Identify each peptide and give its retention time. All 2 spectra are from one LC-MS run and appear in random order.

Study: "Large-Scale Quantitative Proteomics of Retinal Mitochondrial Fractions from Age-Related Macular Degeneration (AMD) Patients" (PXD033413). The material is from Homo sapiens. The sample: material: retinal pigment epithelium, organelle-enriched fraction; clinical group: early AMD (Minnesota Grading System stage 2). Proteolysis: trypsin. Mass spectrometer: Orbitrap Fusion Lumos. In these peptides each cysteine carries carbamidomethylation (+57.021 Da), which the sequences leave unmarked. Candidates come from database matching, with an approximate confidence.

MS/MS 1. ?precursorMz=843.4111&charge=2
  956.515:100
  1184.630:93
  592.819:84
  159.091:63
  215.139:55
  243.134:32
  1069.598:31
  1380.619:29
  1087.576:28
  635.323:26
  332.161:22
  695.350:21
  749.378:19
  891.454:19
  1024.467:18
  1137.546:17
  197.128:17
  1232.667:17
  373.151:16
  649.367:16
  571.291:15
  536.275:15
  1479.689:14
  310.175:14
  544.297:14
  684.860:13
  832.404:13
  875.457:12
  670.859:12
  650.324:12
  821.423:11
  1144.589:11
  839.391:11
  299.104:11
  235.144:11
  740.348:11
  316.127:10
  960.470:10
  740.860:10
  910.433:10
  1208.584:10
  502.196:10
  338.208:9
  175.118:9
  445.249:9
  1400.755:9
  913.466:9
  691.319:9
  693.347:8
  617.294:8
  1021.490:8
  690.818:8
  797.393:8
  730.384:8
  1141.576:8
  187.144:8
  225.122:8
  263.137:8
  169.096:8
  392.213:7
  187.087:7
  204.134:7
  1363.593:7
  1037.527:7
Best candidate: GEWEPPVIQNPEYK
Confidence: 99%
Annotation: 159.091 = W immonium; 310.175 = y2+; 373.151 = b3+; 502.196 = b4+; 536.275 = y4+; 544.297 = y9++; 592.819 = y10++; 649.367 = internal-PPVIQN; 650.324 = y5+; 891.454 = y7+; 1087.576 = y9+; 1184.630 = y10+
tR = 78.1 min

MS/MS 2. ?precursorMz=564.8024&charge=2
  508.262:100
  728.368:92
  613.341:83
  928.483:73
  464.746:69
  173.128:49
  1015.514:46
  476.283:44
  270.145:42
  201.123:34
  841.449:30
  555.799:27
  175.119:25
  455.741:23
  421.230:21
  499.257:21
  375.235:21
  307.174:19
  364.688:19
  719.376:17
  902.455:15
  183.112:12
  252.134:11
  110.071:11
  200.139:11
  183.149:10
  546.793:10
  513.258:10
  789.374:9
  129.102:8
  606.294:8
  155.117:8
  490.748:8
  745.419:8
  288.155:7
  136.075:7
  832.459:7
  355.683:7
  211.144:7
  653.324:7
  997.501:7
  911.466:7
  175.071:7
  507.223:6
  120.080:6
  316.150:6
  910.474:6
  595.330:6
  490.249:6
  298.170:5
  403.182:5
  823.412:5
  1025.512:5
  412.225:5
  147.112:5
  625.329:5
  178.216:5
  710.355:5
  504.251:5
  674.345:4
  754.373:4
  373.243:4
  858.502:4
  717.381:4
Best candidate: LSSLDHTSIR
Confidence: 99%
Annotation: 110.071 = H immonium; 173.128 = a2+; 175.071 = internal-SS; 175.119 = y1+; 183.112 = b2-H2O+; 201.123 = b2+; 270.145 = b3-H2O+; 288.155 = b3+; 298.170 = y5-H2O++; 307.174 = y5++; 316.150 = internal-SLD; 355.683 = y6-H2O++; 364.688 = y6++; 375.235 = y3+; 403.182 = internal-SSLD; 412.225 = y7-H2O++; 421.230 = y7++; 455.741 = y8-H2O++; 464.746 = y8++; 476.283 = y4+; 499.257 = y9-H2O++; 508.262 = y9++; 555.799 = prec-H2O++; 595.330 = y5-H2O+; 613.341 = y5+; 625.329 = a6+; 653.324 = b6+; 710.355 = y6-H2O+; 728.368 = y6+; 754.373 = b7+; 841.449 = y7+; 910.474 = y8-H2O+; 911.466 = y8-NH3+; 928.483 = y8+; 997.501 = y9-H2O+; 1015.514 = y9+
tR = 63.0 min